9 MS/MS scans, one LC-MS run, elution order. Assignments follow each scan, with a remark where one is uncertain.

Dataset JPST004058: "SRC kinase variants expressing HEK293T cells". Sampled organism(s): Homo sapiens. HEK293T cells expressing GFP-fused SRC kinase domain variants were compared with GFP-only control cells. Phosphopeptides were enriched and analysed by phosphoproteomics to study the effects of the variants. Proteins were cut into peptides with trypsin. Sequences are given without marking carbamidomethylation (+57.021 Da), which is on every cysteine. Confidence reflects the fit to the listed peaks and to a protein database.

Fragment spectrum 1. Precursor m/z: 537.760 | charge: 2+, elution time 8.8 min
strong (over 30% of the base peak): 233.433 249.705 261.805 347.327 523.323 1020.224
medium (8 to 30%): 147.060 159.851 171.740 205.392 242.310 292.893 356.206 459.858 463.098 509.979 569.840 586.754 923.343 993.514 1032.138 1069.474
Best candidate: RGAAGDWGER, 50%
Assigned peaks: b4 = 356.206

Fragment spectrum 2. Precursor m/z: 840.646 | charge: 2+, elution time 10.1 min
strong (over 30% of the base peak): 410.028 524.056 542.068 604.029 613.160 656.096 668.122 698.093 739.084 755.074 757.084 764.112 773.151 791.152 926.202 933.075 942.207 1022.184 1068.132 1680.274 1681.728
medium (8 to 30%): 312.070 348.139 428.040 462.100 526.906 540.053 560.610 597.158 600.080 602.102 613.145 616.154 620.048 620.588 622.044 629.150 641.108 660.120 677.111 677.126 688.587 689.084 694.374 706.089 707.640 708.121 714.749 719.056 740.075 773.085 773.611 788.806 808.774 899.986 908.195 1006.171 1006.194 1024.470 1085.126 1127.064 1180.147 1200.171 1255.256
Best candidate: unknown

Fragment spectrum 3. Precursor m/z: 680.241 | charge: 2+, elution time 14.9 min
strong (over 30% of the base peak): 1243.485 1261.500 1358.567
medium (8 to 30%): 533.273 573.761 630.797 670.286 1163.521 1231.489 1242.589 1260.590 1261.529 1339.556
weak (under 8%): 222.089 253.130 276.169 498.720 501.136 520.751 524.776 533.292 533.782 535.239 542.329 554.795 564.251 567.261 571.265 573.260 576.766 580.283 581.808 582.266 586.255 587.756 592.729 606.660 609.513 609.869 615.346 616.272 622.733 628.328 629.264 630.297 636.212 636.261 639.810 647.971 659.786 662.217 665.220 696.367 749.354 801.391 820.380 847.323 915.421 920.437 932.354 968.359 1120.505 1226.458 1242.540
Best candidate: GSSCASDS[Phospho]PSLPD, 25%; else GSSCASDSPS[Phospho]LPD, 25%
The site of the modification is ambiguous.
Assigned peaks, assuming the first: b7 = 665.220, y9 = 968.359, b12 = 1226.458

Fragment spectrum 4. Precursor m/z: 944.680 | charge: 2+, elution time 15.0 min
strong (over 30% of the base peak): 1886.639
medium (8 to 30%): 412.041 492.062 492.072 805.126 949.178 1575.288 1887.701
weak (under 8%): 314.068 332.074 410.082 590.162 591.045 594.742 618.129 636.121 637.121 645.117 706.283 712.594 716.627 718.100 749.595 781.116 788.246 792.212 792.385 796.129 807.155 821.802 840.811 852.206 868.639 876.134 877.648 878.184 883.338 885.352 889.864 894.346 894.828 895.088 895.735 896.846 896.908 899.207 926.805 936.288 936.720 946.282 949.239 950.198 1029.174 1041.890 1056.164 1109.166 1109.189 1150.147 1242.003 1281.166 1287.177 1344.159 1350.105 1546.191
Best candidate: unidentified

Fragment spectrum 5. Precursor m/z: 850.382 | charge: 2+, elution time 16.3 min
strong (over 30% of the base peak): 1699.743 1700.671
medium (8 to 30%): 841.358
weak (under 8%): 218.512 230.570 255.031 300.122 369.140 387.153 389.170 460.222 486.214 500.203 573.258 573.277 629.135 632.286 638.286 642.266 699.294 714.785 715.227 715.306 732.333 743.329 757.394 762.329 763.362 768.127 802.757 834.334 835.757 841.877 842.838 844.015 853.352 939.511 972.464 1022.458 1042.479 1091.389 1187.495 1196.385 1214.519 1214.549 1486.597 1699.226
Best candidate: not identified

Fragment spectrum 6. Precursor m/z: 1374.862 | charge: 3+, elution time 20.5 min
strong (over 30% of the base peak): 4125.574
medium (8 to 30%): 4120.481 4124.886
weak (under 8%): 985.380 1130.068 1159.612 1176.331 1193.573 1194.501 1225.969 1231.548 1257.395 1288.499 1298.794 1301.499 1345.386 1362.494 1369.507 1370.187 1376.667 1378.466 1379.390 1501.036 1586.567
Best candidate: unknown

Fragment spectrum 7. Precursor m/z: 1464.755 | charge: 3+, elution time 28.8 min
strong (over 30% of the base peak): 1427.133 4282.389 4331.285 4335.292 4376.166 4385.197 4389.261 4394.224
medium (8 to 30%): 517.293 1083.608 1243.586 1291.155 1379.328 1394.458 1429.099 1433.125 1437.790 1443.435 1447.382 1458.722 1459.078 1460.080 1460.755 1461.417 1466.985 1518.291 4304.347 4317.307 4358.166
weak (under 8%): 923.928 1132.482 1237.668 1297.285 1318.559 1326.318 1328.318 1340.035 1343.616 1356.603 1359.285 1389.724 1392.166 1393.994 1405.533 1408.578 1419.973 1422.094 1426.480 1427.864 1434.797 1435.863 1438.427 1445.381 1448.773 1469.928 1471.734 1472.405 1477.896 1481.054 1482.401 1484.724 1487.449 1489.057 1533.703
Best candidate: no reliable match

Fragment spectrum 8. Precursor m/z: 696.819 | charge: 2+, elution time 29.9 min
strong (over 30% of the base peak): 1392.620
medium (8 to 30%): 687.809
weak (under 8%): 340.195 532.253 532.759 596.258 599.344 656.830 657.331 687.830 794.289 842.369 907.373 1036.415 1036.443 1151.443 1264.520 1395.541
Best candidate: LKDEETNEDSGR, 85%
PTMs: none
Chemical formula: C54H89N17O26
Explained intensity: 83%
Cleavages seen: 3 of 11
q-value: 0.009
Source protein: Erbin (ERBIN, Q96RT1)
Position in protein: 505-516
Assigned peaks: precursor-H2O^2 = 687.809, y8 = 907.373, y9 = 1036.415, y10 = 1151.443, precursor = 1392.620

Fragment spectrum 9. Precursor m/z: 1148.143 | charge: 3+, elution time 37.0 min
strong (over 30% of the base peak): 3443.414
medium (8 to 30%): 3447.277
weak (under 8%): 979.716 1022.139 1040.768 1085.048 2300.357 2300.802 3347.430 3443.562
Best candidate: no confident match